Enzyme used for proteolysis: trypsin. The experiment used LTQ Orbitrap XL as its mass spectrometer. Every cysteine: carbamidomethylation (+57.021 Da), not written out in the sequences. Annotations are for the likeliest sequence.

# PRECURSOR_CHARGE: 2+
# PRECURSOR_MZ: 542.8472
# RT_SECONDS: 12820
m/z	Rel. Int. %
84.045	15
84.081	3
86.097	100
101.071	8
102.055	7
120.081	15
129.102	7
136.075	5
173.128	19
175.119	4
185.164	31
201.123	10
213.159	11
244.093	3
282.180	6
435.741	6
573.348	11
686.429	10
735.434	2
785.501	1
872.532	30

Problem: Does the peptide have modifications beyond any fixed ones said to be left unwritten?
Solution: No reportable modification.

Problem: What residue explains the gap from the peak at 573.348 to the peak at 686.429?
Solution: The gap equals 113.081 and corresponds to leucine or isoleucine (L/I), which has a residue mass of 113.084.

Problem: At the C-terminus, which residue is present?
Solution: Arginine (R).

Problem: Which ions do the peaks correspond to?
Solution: {"86.097": "imm. L/I", "185.164": "a2", "872.532": "y7", "173.128": "internal LS-CO", "213.159": "b2", "573.348": "y4", "201.123": "internal LS", "686.429": "y5", "282.180": "b3-H2O", "175.119": "y1", "785.501": "y6"}

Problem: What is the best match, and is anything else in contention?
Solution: {"VLSVIWVLR": "confident, 99%"}

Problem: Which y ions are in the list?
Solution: y1, y4, y5, y6 and y7.

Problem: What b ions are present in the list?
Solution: b2.

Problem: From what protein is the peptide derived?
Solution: Phosphate-specific transport system accessory protein PhoU (phoU, Q88C58), residues 191 to 199.

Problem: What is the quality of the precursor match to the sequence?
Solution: Against the calculated m/z of 542.8475, the error is -0.6 ppm.